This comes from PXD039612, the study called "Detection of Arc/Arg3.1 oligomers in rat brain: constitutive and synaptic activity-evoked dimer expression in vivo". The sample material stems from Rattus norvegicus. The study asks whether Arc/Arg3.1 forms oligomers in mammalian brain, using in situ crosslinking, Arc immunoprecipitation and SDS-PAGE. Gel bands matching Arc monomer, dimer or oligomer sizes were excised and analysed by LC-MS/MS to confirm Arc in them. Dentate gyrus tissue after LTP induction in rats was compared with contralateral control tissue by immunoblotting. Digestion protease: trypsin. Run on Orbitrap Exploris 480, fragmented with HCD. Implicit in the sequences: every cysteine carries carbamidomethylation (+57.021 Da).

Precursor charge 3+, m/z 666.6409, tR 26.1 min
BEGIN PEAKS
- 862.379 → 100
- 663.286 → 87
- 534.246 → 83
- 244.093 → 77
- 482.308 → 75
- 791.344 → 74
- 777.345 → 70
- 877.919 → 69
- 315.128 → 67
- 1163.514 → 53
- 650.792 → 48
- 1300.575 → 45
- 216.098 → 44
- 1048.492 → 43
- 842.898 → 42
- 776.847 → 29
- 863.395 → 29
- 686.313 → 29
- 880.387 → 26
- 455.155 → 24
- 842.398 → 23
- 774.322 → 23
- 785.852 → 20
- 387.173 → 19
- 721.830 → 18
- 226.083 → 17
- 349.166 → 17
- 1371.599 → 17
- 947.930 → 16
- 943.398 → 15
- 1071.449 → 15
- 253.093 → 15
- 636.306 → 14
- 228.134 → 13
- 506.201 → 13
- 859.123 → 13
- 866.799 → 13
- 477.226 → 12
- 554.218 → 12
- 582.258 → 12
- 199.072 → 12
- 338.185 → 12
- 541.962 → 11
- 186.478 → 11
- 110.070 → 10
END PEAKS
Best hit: NEAIQAAHDSVAQEGQCR(me)
Estimated confidence: very likely, 90%
Formula: C79H128N28O31S; Precursor error: -0.6 ppm; Bonds covered: 14 of 17; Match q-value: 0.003; Source protein: Ubiquitin carboxyl-terminal hydrolase isozyme L1 (Uchl1, Q00981); Species: Rattus norvegicus; Residues the ladder does not order: N1-E2, S10-V11, C17-R18
Peak identities:
349.166: y2
477.226: y3
534.246: y4
663.286: y5
791.344: y6
862.379: y7
1048.492: y9
1163.514: y10
582.258: y10^2
1300.575: y11
650.792: y11^2
1371.599: y12
686.313: y12^2
721.830: y13^2
785.852: y14^2
842.398: y15^2
877.919: y16^2
244.093: b2
315.128: b3
774.322: y6-17
387.173: y6-18^2
776.847: y14-18^2
777.345: y14-17^2
226.083: b2-18
216.098: a2
253.093: int(HD)
110.070: immonium H
842.898: y15^2 iso1